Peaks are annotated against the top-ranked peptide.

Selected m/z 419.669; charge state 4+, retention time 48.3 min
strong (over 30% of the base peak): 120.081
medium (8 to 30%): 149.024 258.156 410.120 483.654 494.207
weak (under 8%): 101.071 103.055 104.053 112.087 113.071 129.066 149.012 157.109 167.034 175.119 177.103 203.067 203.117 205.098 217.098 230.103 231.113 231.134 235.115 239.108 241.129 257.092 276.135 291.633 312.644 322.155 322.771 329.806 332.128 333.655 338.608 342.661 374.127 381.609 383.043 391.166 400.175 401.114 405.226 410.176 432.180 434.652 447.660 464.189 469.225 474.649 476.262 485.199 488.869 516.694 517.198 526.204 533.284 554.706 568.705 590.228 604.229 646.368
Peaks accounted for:
y1 +R	175.119
y2 +M(ox)	322.155
y3 +F	469.225
y3++	235.115
y9++	526.204
b2 +FG	205.098
b3 +A	276.135
b4 +D	391.166
y1-H2O	157.109
y2-CH4SO	258.156
y3-CH4SO	405.226
y3-CH4SO++	203.117
y4-CH4SO	476.262
y5-CH4SO	533.284
y6-CH4SO	646.368
y9-CH4SO++	494.207
y9-H2O++	517.198
a2	177.103
GA-CO internal	101.071
GA internal	129.066
DS internal	203.067
Imm-M	104.053
Imm-R-NH3	112.087
Imm-F	120.081
Peptide candidates: {"FGADSFGMDLGAFM(ox)R and a calcium ion in place of two protons (+37.947 Da), position not fixed by the fragments": "moderate"}

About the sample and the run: Derived from Salmo salar. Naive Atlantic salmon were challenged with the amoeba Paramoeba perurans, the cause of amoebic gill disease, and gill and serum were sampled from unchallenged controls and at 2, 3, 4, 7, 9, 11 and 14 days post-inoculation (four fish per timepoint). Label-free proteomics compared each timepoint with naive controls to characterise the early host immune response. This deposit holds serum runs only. The sample: material: blood serum. Proteolysis: trypsin. Fragmentation: HCD; instrument: Q Exactive.